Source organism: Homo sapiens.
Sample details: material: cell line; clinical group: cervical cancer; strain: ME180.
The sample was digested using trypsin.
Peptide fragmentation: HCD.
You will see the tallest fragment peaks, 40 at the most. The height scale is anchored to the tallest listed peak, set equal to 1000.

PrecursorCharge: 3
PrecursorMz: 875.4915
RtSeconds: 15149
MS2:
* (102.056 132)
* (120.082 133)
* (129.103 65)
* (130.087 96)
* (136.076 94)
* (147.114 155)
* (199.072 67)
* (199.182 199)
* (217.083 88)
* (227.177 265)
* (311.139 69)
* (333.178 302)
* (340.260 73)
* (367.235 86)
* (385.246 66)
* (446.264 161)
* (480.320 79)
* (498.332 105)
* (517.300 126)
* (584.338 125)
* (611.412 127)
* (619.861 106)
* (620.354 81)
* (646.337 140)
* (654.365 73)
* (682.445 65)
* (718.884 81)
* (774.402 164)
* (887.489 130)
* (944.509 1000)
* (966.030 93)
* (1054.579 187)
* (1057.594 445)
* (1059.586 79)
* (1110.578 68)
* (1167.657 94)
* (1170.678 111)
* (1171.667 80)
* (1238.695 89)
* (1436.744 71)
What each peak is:
ion	m/z
y1+	147.114
y3+	333.178
y4+	446.264
y5+	517.300
y6+	646.337
y7+	774.402
y8+	887.489
y9+	944.509
y10+	1057.594
y11+	1170.678
b2+	227.177
b3+	340.260
b5+	498.332
b6+	611.412
b7+	682.445
b10+	1054.579
b11+	1167.657
b12+	1238.695
y1-H2O+	129.103
y1-NH3+	130.087
b5-H2O+	480.320
a2+	199.182
int(SE-H2O)	199.072
int(SE)	217.083
int(LLSA)	385.246
immonium E	102.056
Peptide call: LLLSALAQEDLASEILGLQEAIGEK
ID confidence: confident, 99%
Error: +7.9 ppm
Cleavages seen: 18 of 24
From protein: Retinoic acid-induced protein 1 (RAI1, Q7Z5J4)
Residues: 597-621
Protein's organism: Homo sapiens
Precursor neutral mass: 2623.453 Da
Residues whose order the peaks leave open: S4-A5, Q8-D10, S13-E14, G23-E24